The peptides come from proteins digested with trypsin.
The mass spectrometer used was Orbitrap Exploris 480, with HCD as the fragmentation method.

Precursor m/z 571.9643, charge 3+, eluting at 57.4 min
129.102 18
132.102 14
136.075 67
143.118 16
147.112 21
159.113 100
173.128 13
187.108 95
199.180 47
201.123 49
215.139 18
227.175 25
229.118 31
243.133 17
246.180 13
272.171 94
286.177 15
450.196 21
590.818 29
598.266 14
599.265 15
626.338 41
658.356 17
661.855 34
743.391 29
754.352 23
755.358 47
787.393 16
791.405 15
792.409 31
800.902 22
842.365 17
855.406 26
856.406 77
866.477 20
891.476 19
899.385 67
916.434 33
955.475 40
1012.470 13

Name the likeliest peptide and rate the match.
LDYAASGGIHSPEGIVK
P(correct): 0.99
Also possible: nothing close

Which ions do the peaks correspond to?
129.10 -> y1-H2O; 136.08 -> imm Y; 147.11 -> y1; 201.12 -> a2; 229.12 -> b2; 246.18 -> y2; 590.82 -> y12(2+); 626.34 -> y13(2+); 661.86 -> y14(2+); 743.39 -> y15(2+); 800.90 -> y16(2+); 866.48 -> y8
Likely also present: SVVTGVEM[+15.9949]FR (2+), giving 187.11 -> b2; 286.18 -> b3; 598.27 -> y4; 754.35 -> y6; 855.41 -> y7